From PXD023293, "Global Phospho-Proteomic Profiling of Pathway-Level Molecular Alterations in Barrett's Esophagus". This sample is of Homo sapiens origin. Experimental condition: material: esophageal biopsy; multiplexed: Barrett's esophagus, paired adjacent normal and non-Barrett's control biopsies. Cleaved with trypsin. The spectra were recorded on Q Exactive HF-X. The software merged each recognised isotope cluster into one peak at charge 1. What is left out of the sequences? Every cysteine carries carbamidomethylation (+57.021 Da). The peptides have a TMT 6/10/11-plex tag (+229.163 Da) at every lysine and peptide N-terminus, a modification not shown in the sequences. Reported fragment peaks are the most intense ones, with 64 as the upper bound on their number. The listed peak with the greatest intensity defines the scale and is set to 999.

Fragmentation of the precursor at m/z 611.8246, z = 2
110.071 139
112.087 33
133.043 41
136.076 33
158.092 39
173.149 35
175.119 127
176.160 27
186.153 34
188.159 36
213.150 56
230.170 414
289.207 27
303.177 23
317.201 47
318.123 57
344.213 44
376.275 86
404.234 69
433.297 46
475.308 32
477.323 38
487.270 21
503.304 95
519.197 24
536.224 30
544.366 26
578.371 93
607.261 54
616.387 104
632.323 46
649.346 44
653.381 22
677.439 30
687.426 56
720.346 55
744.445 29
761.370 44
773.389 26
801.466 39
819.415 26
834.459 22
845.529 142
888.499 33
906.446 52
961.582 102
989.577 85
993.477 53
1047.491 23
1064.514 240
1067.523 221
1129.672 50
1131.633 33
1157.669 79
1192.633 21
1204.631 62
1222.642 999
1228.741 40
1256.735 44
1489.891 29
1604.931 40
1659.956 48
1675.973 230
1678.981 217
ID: SSVLAGGSCR [99%]
Modifications: only the fixed ones | Calculated monoisotopic mass: 1221.6339 Da | Intensity explained: 48% | Cleavages seen: 9 of 9 | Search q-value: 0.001 | Peptide ends: one end was not made by the enzyme | Order taken from the database: none
Peak assignments: 112.09 [immonium R-NH3], 133.04 [immonium C(cam)], 158.09 [y1-NH3], 175.12 [y1], 230.17 [intact tag], 289.21 [a1], 317.20 [b1], 318.12 [y2-NH3], 404.23 [b2], 475.31 [a3], 503.30 [b3], 519.20 [y5-NH3], 536.22 [y5], 607.26 [y6], 616.39 [b4], 687.43 [b5], 720.35 [y7], 744.45 [b6], 801.47 [b7], 819.42 [y8], 888.50 [b8], 906.45 [y9], 1222.64 [prec]